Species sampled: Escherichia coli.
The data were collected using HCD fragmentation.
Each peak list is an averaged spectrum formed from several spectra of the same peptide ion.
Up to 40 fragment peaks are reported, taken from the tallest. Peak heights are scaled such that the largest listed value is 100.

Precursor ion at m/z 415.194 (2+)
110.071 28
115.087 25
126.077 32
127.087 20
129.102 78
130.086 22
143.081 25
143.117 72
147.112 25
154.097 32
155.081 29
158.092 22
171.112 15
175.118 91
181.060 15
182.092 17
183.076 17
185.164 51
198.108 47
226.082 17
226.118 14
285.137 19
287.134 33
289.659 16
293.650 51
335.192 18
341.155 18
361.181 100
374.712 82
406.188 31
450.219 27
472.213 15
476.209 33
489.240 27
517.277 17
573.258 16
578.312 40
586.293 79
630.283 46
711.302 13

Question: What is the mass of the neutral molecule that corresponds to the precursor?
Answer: M = (m/z − 1.00728) × 2 = 828.373 Da.

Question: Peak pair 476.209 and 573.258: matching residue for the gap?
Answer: Between the peaks lies a gap of 97.049, matching proline (P), for which the residue mass is 97.053.

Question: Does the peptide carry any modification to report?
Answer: None to report.

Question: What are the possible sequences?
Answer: QAGPDGER
ID confidence: 0.98

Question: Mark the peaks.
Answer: 175.118 (y1) | 361.181 (y3) | 476.209 (y4) | 573.258 (y5) | 287.134 (y5++) | 630.283 (y6) | 158.092 (y1-NH3) | 182.092 (b2-H2O) | 183.076 (b2-NH3) | 406.188 (precursor-H2O++) | 226.118 (int(AGP))